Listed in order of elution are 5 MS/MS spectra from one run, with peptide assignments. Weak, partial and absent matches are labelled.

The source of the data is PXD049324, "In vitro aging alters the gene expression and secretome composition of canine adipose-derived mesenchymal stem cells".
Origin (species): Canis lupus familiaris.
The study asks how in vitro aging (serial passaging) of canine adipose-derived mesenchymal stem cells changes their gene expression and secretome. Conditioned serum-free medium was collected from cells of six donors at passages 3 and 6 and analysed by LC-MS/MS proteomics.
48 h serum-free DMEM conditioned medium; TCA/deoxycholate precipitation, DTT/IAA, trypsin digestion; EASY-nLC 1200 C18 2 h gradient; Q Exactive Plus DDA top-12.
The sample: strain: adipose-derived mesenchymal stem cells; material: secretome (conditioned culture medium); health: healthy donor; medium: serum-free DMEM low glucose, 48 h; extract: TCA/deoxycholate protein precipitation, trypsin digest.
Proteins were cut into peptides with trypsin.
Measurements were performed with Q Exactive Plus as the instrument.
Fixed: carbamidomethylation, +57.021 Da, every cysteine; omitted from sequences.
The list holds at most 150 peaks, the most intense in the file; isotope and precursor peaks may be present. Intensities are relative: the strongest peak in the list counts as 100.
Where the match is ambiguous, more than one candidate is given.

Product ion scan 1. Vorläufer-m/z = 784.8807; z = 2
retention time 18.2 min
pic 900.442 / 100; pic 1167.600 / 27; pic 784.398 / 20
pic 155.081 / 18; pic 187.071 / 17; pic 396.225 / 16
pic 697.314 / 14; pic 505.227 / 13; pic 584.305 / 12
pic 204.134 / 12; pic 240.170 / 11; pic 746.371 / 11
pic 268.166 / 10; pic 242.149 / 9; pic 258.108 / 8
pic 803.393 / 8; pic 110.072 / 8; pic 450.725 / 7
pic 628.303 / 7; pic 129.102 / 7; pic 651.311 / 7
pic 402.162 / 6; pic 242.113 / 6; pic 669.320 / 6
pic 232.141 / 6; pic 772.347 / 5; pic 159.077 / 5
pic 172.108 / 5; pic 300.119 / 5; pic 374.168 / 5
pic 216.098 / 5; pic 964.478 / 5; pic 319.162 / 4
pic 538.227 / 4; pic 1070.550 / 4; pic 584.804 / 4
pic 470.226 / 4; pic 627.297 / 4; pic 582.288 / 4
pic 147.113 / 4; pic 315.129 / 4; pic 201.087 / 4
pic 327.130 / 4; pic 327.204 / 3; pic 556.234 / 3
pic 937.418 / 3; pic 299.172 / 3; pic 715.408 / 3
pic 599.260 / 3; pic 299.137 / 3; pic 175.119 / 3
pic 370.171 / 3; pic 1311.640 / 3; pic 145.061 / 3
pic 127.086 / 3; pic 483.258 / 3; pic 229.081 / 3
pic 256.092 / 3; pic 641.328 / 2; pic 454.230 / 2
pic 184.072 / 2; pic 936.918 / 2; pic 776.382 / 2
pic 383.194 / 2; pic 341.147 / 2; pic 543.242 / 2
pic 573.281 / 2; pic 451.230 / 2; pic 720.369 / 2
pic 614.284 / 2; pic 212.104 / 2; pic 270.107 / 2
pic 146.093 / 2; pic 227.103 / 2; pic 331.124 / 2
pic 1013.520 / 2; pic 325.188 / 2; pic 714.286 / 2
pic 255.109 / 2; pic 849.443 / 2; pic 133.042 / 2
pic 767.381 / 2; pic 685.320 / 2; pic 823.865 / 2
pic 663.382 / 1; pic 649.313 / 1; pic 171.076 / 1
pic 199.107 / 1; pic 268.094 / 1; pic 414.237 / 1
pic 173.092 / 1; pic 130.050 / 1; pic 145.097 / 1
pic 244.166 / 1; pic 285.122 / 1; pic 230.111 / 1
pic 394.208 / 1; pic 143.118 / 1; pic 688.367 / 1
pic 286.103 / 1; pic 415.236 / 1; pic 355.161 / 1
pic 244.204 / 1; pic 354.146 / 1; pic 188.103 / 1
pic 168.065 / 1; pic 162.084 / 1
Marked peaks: none
ID: none found
Neutral mass: 1567.747 Da

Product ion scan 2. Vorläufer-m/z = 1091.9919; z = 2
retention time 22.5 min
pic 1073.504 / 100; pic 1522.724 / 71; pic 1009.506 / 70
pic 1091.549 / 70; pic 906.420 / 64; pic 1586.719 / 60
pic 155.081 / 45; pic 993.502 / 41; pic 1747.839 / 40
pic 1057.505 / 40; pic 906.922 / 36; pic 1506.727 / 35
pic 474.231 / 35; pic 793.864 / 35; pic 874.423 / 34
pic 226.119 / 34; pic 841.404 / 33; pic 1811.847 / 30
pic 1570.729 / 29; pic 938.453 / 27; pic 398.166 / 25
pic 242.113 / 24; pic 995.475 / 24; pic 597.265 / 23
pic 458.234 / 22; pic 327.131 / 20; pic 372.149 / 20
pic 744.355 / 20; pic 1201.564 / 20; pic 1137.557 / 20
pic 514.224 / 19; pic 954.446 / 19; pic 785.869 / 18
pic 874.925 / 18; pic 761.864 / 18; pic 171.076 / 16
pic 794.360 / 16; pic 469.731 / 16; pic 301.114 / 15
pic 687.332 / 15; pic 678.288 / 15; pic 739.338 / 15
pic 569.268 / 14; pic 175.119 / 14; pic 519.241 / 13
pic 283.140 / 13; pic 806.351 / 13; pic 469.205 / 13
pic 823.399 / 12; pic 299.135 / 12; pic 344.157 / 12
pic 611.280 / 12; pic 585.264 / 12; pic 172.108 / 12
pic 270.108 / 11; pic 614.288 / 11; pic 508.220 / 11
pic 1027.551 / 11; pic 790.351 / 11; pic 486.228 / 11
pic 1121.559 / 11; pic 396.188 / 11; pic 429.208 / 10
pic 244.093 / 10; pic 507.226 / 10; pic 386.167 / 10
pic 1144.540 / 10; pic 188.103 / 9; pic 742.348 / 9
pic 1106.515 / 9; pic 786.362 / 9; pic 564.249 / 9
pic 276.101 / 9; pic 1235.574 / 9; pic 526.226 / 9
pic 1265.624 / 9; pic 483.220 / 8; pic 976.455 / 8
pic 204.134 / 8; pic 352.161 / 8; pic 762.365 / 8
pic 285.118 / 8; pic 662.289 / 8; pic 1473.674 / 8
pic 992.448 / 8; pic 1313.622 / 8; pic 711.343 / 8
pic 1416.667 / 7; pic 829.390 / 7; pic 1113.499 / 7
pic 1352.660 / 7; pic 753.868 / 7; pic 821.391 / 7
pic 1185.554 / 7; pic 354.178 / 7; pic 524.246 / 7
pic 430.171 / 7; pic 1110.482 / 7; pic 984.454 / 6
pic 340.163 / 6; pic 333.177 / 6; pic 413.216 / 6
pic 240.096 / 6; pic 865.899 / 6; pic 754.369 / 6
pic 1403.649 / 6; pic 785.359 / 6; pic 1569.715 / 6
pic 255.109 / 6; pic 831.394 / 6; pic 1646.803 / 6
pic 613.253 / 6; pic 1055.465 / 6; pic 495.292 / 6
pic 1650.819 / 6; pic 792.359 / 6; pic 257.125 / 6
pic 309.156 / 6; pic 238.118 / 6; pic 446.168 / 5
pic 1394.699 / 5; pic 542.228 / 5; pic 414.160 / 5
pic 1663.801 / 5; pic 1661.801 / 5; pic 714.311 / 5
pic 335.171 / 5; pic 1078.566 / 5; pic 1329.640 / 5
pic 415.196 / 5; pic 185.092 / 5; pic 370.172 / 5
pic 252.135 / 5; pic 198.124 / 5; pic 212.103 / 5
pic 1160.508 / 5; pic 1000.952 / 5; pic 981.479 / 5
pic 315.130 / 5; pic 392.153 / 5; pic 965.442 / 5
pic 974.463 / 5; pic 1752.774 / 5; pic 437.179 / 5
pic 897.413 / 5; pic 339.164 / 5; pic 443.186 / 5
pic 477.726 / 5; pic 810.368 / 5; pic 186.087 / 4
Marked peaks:
* 175.119 = y1
* 474.231 = y4
* 678.288 = y6
* 806.351 = y7
* 976.455 = y9
* 1073.504 = y10
* 1144.540 = y11
* 1201.564 = y12
* 1416.667 = y14
* 1473.674 = y15
* 1586.719 = y16
* 793.864 = y16++
* 829.390 = y17++
* 1811.847 = y19
* 906.420 = y19++
* 244.093 = b3
* 301.114 = b4
* 372.149 = b5
* 469.205 = b6
* 526.226 = b7
* 597.265 = b8
* 1110.482 = b14
* 344.157 = y3-NH3
* 614.288 = y6-CH4SO
* 742.348 = y7-CH4SO
* 1009.506 = y10-CH4SO
* 1265.624 = y13-CH4SO
* 1352.660 = y14-CH4SO
* 1522.724 = y16-CH4SO
* 1569.715 = y16-NH3
* 761.864 = y16-CH4SO++
* 785.359 = y16-NH3++
* 1747.839 = y19-CH4SO
* 874.423 = y19-CH4SO++
* 897.413 = y19-H2O++
* 508.220 = b7-H2O
* 569.268 = a8
* 226.119 = internal GAP
* 242.113 = internal GAP(+15.99)
* 257.125 = internal QGA
* 283.140 = internal GAPG
* 299.135 = internal GAP(+15.99)G
* 315.130 = internal DAGA
* 339.164 = internal PGAP(+15.99)
* 354.178 = internal QGAP
* 386.167 = internal P(+15.99)GSQ
* 396.188 = internal PGAP(+15.99)G
* 443.186 = internal P(+15.99)GSQG
* 446.168 = internal QGM(+15.99)P(+15.99)
* 483.220 = internal PGAP(+15.99)GS
* 514.224 = internal P(+15.99)GSQGA
* 762.365 = y16-CH4SO++ M+1
* 794.360 = y16++ M+1
* 874.925 = y19-CH4SO++ M+1
* 906.922 = y19++ M+1
ID: GDAGAPGAP(+15.99)GSQGAPGLQGM(+15.99)P(+15.99)GER 0.75
Neutral mass: 2181.969 Da

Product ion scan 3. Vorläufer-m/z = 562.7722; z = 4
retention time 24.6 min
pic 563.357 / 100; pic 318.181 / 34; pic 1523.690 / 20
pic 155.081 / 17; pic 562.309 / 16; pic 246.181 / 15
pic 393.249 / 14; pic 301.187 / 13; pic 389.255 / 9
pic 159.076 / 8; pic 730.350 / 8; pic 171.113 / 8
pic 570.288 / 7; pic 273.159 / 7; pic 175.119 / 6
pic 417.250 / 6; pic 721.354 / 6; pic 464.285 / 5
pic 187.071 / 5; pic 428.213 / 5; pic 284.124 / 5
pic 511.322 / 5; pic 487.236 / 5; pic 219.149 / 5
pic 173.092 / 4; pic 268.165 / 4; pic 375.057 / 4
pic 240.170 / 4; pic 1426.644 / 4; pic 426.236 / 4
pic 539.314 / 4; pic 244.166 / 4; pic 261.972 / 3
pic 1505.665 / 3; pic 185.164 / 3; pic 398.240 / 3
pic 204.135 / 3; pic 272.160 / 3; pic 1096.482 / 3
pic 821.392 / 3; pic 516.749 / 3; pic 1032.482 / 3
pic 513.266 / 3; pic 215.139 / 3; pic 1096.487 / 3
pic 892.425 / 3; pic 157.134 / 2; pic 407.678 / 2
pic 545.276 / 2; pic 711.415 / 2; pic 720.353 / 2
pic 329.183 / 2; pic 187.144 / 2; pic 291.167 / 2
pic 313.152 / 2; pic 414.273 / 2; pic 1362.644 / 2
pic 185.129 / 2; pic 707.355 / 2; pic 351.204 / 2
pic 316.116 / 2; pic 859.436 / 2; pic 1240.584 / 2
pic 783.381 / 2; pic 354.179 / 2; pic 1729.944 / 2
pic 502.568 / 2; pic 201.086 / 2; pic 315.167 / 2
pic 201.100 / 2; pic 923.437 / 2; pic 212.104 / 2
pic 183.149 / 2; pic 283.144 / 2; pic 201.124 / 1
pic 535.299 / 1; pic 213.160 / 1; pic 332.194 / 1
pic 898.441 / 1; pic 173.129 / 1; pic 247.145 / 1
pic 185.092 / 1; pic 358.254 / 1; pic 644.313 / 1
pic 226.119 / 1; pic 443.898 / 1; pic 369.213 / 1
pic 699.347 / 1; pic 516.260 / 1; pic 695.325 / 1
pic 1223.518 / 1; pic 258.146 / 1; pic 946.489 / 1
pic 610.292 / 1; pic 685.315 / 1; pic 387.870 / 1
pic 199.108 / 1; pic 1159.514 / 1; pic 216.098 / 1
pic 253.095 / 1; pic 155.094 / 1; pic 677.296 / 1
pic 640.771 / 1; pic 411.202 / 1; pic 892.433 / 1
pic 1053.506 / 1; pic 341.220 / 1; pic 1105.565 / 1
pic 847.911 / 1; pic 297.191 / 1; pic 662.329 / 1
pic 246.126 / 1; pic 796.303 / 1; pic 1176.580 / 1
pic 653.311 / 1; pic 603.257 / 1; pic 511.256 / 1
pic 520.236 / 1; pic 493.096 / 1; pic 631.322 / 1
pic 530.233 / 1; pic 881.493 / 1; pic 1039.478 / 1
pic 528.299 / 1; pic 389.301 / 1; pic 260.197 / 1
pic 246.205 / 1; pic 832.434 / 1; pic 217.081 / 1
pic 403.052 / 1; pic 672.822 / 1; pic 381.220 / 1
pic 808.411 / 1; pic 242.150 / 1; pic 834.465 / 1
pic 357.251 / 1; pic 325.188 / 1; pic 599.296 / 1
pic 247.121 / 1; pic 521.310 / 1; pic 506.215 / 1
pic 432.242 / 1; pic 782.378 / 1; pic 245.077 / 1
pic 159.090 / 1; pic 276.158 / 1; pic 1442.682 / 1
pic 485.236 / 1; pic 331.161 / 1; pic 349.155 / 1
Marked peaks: none
ID: not identified
Neutral mass: 2247.060 Da

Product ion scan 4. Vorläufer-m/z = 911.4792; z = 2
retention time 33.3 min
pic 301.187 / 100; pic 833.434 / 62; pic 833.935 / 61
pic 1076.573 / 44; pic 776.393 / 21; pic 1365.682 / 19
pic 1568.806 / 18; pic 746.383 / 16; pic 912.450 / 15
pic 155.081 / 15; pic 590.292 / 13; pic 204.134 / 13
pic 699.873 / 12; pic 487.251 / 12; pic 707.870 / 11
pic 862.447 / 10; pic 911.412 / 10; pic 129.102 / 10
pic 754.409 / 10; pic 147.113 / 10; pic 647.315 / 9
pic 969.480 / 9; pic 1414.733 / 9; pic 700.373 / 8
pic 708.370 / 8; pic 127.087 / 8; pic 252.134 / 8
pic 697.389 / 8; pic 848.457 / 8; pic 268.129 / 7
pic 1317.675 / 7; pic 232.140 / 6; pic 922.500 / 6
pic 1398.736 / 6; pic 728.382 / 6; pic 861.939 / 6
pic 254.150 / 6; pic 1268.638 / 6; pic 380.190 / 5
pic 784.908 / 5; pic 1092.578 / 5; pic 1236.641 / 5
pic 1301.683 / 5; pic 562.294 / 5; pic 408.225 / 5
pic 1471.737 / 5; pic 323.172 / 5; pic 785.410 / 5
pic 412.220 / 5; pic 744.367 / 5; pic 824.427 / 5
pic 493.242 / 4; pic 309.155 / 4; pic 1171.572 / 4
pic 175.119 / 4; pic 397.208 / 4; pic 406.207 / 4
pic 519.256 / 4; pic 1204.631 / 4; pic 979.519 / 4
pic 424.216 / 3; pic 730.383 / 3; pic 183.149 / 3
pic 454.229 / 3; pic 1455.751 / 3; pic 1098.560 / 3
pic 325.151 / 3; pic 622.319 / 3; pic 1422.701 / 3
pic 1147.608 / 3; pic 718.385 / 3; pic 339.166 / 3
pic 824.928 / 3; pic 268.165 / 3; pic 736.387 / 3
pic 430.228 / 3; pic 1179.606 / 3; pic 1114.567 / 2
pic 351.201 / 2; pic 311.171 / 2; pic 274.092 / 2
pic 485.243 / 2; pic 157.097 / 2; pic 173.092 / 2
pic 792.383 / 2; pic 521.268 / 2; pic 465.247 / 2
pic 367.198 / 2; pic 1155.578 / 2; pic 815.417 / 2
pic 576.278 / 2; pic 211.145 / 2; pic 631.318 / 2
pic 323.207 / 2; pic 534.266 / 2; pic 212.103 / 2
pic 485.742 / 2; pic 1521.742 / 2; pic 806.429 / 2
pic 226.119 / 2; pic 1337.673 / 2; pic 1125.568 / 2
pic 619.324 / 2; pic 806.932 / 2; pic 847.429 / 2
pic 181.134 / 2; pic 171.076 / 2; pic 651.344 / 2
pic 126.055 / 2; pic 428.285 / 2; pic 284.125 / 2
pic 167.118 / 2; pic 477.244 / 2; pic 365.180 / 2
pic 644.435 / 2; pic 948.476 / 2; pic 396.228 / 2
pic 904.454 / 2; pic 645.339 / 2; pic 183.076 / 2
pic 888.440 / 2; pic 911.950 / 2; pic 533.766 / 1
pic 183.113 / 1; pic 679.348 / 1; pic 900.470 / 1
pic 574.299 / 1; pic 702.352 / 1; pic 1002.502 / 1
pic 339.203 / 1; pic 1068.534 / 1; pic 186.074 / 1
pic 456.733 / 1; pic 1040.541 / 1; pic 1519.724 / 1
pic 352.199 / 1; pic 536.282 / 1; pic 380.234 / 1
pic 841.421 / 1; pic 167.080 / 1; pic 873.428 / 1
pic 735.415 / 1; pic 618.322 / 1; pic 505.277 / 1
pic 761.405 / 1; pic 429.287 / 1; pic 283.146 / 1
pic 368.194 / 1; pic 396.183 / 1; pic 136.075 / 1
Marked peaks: none
ID: unknown
Neutral mass: 1820.944 Da

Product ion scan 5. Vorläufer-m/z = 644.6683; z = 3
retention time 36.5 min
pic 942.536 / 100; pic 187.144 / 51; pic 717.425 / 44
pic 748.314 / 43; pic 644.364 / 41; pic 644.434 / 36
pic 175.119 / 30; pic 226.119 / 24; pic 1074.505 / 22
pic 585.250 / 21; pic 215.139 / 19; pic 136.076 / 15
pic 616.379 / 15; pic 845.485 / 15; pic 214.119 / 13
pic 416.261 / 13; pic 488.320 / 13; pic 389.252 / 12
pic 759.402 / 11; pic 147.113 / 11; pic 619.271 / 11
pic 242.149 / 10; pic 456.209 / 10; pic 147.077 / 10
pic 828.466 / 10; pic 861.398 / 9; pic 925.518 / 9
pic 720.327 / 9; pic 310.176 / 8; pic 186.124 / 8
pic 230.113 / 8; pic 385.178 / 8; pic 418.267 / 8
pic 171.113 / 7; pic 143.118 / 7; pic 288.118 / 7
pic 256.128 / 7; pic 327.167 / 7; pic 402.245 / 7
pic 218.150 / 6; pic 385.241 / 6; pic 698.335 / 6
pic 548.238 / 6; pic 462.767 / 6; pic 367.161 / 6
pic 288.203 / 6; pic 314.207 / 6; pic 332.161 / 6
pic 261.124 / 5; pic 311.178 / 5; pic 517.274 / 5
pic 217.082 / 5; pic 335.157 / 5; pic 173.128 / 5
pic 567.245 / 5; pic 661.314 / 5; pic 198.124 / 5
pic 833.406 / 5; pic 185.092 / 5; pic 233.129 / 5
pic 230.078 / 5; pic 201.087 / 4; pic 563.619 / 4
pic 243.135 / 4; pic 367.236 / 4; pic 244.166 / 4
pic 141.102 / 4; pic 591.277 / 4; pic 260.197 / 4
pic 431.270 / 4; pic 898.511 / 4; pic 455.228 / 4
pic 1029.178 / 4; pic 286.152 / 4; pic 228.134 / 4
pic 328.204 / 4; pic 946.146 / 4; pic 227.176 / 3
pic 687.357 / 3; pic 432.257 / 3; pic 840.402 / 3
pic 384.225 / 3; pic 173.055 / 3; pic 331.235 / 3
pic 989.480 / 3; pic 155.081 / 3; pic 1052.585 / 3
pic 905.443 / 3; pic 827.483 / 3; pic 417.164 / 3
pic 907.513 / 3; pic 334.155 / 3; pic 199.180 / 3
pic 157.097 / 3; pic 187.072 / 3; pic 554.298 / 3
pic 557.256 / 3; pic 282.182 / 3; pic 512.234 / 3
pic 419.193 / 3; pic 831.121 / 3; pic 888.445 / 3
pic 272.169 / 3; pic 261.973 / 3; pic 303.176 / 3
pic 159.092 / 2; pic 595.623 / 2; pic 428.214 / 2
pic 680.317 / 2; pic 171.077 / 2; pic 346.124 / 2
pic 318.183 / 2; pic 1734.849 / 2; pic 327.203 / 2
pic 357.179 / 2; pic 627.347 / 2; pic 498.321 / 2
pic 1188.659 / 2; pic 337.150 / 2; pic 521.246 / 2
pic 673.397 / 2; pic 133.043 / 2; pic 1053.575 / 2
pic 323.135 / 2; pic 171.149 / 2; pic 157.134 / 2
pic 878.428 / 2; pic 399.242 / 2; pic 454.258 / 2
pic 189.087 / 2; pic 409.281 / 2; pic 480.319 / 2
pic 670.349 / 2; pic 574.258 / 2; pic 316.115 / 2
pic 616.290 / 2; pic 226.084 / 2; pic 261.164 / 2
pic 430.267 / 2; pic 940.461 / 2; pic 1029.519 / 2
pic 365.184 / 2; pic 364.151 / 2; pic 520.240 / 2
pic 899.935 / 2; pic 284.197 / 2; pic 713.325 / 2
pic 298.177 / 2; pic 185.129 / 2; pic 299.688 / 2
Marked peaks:
* 175.119 = y1
* 288.203 = y2
* 389.252 = y3
* 488.320 = y4
* 616.379 = y5
* 717.425 = y6
* 845.485 = y7
* 942.536 = y8
* 261.124 = b2
* 332.161 = b3
* 419.193 = b4
* 548.238 = b5
* 619.271 = b6
* 748.314 = b7
* 861.398 = b8
* 186.124 = y3-H2O++
* 299.688 = y5-H2O++
* 828.466 = y7-NH3
* 925.518 = y8-NH3
* 462.767 = y8-H2O++
* 1052.585 = y9-H2O
* 1053.575 = y9-NH3
* 233.129 = a2
* 520.240 = a5
* 591.277 = a6
* 833.406 = a8
* 187.144 = internal TL-CO
* 189.087 = internal SE-CO
* 198.124 = internal QP-CO
* 201.087 = internal EA
* 215.139 = internal TL
* 217.082 = internal SE
* 226.119 = internal QP
* 228.134 = internal QV
* 230.113 = internal QT
* 242.149 = internal IQ
* 243.135 = internal EI
* 256.128 = internal PAS
* 288.118 = internal ASE
* 314.207 = internal VTL
* 327.167 = internal PQT
* 417.164 = internal SEAE
* 455.228 = internal QPQT
* 456.209 = internal PASEA
* 554.298 = internal PQTQV
* 585.250 = internal PASEAE
* 136.076 = immonium Y
* 521.246 = a5 M+1
ID: YPASEAEIQPQTQVTLR selected as M+1 0.99
Matched intensity: 55%
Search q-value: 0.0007
Protein: Inactive tyrosine-protein kinase 7 (PTK7, A0A8C0QD72)
Organism: Canis lupus
Neutral mass: 1930.983 Da (M+1 peak)
Stretches of unproven order: Y1-P2